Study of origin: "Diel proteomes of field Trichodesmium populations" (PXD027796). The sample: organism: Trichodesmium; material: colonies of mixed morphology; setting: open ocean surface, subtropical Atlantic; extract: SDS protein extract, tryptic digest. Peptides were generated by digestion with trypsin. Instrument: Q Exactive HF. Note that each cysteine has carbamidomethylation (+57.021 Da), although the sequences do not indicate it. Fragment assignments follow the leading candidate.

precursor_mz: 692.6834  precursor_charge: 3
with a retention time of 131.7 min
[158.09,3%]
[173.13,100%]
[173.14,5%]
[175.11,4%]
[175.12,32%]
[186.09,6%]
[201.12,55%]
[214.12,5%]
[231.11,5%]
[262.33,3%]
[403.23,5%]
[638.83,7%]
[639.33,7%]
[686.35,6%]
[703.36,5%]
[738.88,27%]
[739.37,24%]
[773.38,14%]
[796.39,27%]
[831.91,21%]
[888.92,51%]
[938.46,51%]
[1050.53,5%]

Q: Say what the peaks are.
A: {"y1 +R": 175.12, "y3 +LD": 403.23, "y6 +PGE": 686.35, "y7 +S": 773.38, "y11^2+": 638.83, "y12^2+ +E": 703.36, "y13^2+ +A": 738.88, "y14^2+ +D": 796.39, "y15^2+ +A": 831.91, "y16^2+ +N": 888.92, "y17^2+ +V": 938.46, "b2 +SI": 201.12, "y1-NH3": 158.09, "a2": 173.13, "int. NA": 186.09, "int. VN": 214.12, "y11^2+ M+1": 639.33}

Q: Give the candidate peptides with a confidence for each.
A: SIVNADAEARYLSPGELDR
P(correct): 0.99

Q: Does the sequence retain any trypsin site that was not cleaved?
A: The number of missed sites is 1: after R10.